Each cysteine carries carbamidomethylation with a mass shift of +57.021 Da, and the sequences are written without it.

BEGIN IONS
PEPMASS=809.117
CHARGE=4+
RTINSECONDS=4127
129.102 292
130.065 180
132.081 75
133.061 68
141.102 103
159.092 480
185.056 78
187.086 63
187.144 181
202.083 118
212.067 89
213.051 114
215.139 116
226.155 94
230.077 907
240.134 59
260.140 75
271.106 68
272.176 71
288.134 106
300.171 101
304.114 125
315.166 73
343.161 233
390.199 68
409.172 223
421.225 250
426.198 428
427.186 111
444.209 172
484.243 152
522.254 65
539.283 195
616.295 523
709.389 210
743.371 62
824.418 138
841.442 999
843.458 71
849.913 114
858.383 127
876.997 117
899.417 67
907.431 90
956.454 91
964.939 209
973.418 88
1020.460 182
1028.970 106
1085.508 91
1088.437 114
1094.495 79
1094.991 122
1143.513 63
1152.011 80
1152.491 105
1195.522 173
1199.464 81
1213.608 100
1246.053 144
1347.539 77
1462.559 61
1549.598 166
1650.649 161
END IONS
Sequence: DNLTLWTSDMQDDGADEIKEDPKPEEKN
Confidence: firm
Monoisotopic mass: 3232.4354 Da
Bonds covered: 17 of 27
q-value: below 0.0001
Species: Solanum lycopersicum
Precursor neutral mass: 3232.439 Da
Order not fixed by the main ion series: D1-N2, L5-W6, G14-I18, E20-D21, P22-K23, P24-E25, E26-K27
Ion assignments: 841.442 (y7), 230.077 (b2), 616.295 (y5), 159.092 (immonium W), 426.198 (b4-H2O), 421.225 (y7^2), 343.161 (b3), 709.389 (int(PKPEEK)), 964.939 (y17^2), 539.283 (b5-H2O), 1020.460 (y18-NH3^2), 187.144 (int(LT-CO)), 1195.522 (y21^2), 444.209 (b4), 484.243 (int(KPEE)), 1246.053 (y22^2), 824.418 (y7-NH3), 304.114 (int(TSD)), 1094.991 (y19^2 isotope), 202.083 (a2), 215.139 (int(LT)), 849.913 (y15^2), 213.051 (b2-NH3), 427.186 (b4-NH3), 288.134 (int(WT)), 1028.970 (y18^2), 300.171 (int(LW)), 1213.608 (y10), 226.155 (int(PK)), 1085.508 (y9), 907.431 (y16^2), 212.067 (b2-H2O), 1152.011 (y20^2), 1094.495 (y19^2), 260.140 (int(WT-CO)), 315.166 (a3), 272.176 (int(LW-CO)), 133.061 (y1), 390.199 (y3), 743.371 (b6)

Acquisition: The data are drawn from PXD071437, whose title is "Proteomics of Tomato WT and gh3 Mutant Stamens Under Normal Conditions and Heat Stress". The sample analysed here came from Solanum lycopersicum. Proteomes of tomato Micro-Tom wild type and gh3 mutant stamens are compared. Stamens from 10 mm buds were sampled under normal conditions and after 5 days of heat stress. The design tests genotype and heat effects. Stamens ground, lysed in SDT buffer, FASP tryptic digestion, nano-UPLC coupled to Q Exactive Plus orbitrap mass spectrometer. The sample: strain: Micro-Tom; material: stamens from 10 mm floral buds. Proteins were cut into peptides with trypsin.